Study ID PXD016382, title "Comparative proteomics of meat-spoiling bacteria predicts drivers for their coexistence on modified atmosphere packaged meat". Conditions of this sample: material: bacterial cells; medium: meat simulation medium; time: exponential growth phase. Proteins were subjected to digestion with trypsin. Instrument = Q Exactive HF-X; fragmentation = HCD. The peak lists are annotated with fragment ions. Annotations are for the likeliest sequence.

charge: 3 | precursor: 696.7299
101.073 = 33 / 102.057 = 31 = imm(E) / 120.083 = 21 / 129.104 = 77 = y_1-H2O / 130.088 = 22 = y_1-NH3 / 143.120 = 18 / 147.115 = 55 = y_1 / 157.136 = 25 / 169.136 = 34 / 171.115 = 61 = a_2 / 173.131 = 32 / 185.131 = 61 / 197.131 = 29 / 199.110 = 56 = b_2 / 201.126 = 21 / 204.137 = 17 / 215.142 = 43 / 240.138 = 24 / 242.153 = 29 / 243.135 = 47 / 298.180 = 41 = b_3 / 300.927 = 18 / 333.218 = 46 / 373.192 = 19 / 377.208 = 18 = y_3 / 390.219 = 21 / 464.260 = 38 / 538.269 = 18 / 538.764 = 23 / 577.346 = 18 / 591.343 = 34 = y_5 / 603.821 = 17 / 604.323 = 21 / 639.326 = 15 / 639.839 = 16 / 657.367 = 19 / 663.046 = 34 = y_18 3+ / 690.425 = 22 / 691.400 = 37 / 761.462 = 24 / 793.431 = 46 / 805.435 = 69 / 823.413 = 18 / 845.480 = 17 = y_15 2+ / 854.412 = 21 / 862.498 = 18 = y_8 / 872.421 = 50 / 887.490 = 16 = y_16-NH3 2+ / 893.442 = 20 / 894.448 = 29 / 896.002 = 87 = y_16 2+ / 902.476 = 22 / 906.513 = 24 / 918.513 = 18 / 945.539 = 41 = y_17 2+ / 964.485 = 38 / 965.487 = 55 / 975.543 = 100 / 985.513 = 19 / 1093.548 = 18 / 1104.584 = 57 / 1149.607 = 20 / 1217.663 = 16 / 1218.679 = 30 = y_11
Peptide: TPVTETLKLENTAVTLTEK, 0.90
Mass error: +15.2 ppm; Matched intensity: 31%; Bond coverage: 9 of 18; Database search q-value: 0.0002; Source protein: Glutathione reductase (gorA, A0AAW9JQB9); Location: 264-282; Measured neutral mass: 2087.168 Da
Probable second peptide in the scan: EKGLNDSQLEGLNNLMSVK (3+), giving 333.22 [y_3]; 464.26 [y_4]; 577.35 [y_5]; 805.44 [y_7]; 872.42 [b_8]; 975.54 [y_9]; 985.51 [b_9]; 1104.58 [y_10]